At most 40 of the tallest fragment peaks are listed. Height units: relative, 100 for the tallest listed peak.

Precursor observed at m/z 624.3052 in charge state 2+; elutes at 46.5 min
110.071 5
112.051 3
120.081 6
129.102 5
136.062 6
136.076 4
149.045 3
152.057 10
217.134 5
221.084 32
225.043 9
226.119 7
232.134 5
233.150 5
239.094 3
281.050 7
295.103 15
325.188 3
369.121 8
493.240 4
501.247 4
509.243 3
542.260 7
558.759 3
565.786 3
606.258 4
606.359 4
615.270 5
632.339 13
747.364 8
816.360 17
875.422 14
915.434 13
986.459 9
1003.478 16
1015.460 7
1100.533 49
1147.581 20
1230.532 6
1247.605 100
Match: FPQQDQRDTL
Probability: 0.99
Could also be: none in contention
Modifications: none
Cleavages seen: 7 of 9
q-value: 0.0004
Source protein: Folliculin-interacting protein 1 (FNIP1, Q8TF40)
Residues: 900-909
Organism: Homo sapiens
Neutral mass: 1246.596 Da
Assignments: 233.150 [y(2)+]; 632.339 [y(5)+]; 747.364 [y(6)+]; 875.422 [y(7)+]; 1003.478 [y(8)+]; 1100.533 [y(9)+]; 501.247 [b(4)+]; 1015.460 [b(8)+]; 558.759 [b(9)++]; 986.459 [y(8)-NH3+]; 493.240 [y(8)-H2O++]; 542.260 [y(9)-NH3++]; 217.134 [a(2)+]; 1247.605 [parent+]; 120.081 [imm. F]

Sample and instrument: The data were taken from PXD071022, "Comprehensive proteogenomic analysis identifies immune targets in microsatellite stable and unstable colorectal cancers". Species: Homo sapiens. The sample: material: primary tumor tissue (rectum); clinical group: rectum adenocarcinoma; extract: HLA class I peptides (W6/32 immunoprecipitation). The peptides went into the measurement without being digested by a protease. Measured on Orbitrap Ascend.